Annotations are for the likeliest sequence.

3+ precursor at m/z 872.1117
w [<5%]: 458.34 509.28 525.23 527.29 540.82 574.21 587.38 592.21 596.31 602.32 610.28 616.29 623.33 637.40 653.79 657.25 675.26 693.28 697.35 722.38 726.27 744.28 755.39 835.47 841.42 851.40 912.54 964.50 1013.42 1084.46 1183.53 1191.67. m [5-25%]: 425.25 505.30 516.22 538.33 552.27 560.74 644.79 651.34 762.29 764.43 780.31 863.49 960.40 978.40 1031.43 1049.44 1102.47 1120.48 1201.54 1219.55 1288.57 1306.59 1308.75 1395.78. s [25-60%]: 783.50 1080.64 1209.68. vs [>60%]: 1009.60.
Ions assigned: 458.34: y4 | 505.30: y9(2+) | 527.29: int(PTAAVS) | 538.33: int(PVEVI) | 540.82: y10(2+) | 552.27: int(PEPVE) | 574.21: b7-H2O | 587.38: y5 | 637.40: int(PVEVIV) | 651.34: int(PEPVEV) | 675.26: b8-H2O | 693.28: b8 | 762.29: b9-H2O | 780.31: b9 | 783.50: y7 | 912.54: y8 | 960.40: b11-H2O | 978.40: b11 | 1009.60: y9 | 1031.43: b12-H2O | 1049.44: b12 | 1080.64: y10 | 1102.47: b13-H2O | 1120.48: b13 | 1191.67: y11-H2O | 1201.54: b14-H2O | 1209.68: y11 | 1219.55: b14 | 1288.57: b15-H2O | 1306.59: b15 | 1308.75: y12 | 1395.78: y13
First choice: ASSDSGSTSPTAAVSVEAPEPVEVIVK (99%)
Modifications: none
Formula: C111H184N28O44
Theoretical neutral mass: 2613.3021 Da
Error: +4.3 ppm
Share of listed intensity explained: 80%
Bond coverage: 14 of 26
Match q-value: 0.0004
Observed mass: 2613.313 Da

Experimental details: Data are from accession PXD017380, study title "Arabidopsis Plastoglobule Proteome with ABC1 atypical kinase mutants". The sample material stems from Arabidopsis thaliana. Experimental condition: strain: Col-0; time: 2.5 weeks growth; medium: soil, 16 hour photoperiod. The protease here was trypsin. Source instrument: Q Exactive.